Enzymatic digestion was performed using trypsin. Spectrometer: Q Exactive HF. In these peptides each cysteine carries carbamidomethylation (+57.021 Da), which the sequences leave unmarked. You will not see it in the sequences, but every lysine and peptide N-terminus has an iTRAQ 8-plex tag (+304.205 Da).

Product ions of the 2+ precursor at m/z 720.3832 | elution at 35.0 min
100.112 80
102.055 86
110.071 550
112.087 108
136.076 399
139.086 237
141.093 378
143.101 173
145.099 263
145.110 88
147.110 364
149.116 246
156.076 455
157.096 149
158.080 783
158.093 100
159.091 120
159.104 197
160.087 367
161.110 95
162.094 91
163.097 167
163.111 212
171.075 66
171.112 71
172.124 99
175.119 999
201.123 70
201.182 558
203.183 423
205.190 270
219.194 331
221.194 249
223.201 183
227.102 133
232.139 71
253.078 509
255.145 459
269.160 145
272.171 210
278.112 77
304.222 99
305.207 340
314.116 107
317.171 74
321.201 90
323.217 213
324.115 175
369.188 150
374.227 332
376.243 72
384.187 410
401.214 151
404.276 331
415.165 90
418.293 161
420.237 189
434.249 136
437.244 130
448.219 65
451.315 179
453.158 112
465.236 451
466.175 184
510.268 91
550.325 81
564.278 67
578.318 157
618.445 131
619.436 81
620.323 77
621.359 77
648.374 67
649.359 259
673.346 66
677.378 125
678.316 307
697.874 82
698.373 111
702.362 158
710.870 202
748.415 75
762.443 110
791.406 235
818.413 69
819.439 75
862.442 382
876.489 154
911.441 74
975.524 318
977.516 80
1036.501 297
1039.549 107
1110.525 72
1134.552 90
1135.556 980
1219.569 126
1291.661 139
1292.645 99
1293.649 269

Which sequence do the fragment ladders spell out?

The 2+ precursor at m/z 720.3832 corresponds to a neutral mass of 1438.752 Da.

Reading from the C-terminal end, the y series starts at water plus a proton (19.018):
y1 175.119: +156.101 = R
y3 401.214: +226.095 = tentatively E + P, order unknown
y4 564.278: +163.064 = Y
y 678.316: +114.038 = tentatively N, or G + G
y 791.406: +113.090 = L/I
y 862.442: +71.036 = A
y 975.524: +113.082 = L/I
Intact peptide (MH+) less the final y ion: 464.24 = C(+57.02) with the terminal +304.21

b-ion ladder, read starting at the N-terminus, from a single proton (1.007):
b1 465.236: +464.229 = C(+57.02) with the terminal +304.21
b2 578.318: +113.082 = L/I
b3 649.359: +71.041 = A
b4 762.443: +113.084 = L/I
b 876.489: +114.046 = tentatively N, or G + G
b 1039.549: +163.060 = Y
From the final b ion to the full peptide (MH+, water subtracted): 382.20 = a gap of unknown composition

Partial sequence: CLAL[114.046 Da]Y[226.095 Da]R. L is written for L/I.

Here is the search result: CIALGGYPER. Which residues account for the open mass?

114.046 Da is GG, whose residues add up to 114.043.
226.095 Da is PE, whose residues add up to 226.095.
Calculated mass 1438.755 Da; observed 1438.752 Da.

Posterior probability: 0.99
Ions assigned: 102.055 is imm(E) | 112.087 is imm(R-17) | 136.076 is imm(Y) | 158.093 is y1-17 | 175.119 is y1 | 278.112 is internal GGY | 384.187 is y3-17 | 401.214 is y3 | 437.244 is a1 | 465.236 is b1 | 550.325 is a2 | 564.278 is y4 | 578.318 is b2 | 621.359 is a3 | 649.359 is b3 | 678.316 is y6 | 762.443 is b4 | 791.406 is y7 | 862.442 is y8 | 876.489 is b6 | 975.524 is y9 | 1039.549 is b7